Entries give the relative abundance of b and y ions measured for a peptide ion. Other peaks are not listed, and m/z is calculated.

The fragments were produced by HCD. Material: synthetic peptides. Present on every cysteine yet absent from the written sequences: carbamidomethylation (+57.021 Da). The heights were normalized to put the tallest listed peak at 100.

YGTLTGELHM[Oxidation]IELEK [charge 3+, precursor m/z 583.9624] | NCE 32
658.332, int 100 y11 2+
221.092, int 60 b2
607.808, int 40 y10 2+
793.908, int 37 y14 2+
322.140, int 33 b3
147.113, int 32 y1
714.874, int 32 y12 2+
389.239, int 26 y3
915.460, int 25 y7
778.401, int 23 y6
765.398, int 21 y13 2+
514.776, int 18 y8 2+
458.234, int 16 y7 2+
518.282, int 16 y4
631.366, int 15 y5
1214.609, int 10 y10
1315.656, int 9 y11
1028.544, int 8 y8
579.297, int 4 y9 2+
1157.587, int 3 y9
316.187, int 2 y5 2+
536.271, int 2 b5

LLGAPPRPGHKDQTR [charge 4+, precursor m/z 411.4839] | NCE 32
644.847, int 100 y11 2+
430.234, int 83 y11 3+
596.321, int 83 y10 2+
708.876, int 35 y13 2+
404.225, int 15 y3
519.252, int 13 y4
680.366, int 9 y12 2+
175.119, int 7 y1
647.347, int 7 y5
938.480, int 7 y8
227.175, int 6 b2
324.177, int 6 y5 2+
547.794, int 5 y9 2+
453.913, int 4 y12 3+
472.920, int 4 y13 3+
392.707, int 2 y6 2+
397.883, int 2 y10 3+
469.744, int 2 y8 2+
510.615, int 2 y14 3+
276.167, int 1 y2

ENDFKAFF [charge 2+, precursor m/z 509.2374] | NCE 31
166.086, int 100 y1
313.155, int 26 y2
512.287, int 22 y4
659.355, int 11 y5
774.382, int 10 y6
705.320, int 6 b6
244.093, int 4 b2
359.120, int 3 b3
852.389, int 3 b7
888.425, int 3 y7

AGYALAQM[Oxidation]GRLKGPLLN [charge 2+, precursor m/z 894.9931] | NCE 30
363.166, int 100 b4
292.129, int 84 b3
1276.683, int 49 b12
476.250, int 48 b5
513.303, int 46 y5
828.966, int 38 b16 2+
1313.736, int 31 y12
547.287, int 30 b6
456.282, int 26 y4
967.605, int 25 y9
1242.699, int 25 y11
641.398, int 23 y6
713.914, int 20 y13 2+
772.424, int 18 b15 2+
1114.640, int 18 y10
1148.588, int 18 b11
657.372, int 16 y12 2+
1333.704, int 16 b13
246.145, int 13 y2
675.346, int 13 b7
749.432, int 13 y14 2+
1035.504, int 13 b10
1426.820, int 11 y13
667.356, int 8 b13 2+
754.482, int 8 y7
830.964, int 8 y15 2+
133.061, int 7 y1
621.853, int 7 y11 2+
715.882, int 7 b14 2+
822.381, int 5 b8
859.475, int 5 y16 2+
518.256, int 3 b10 2+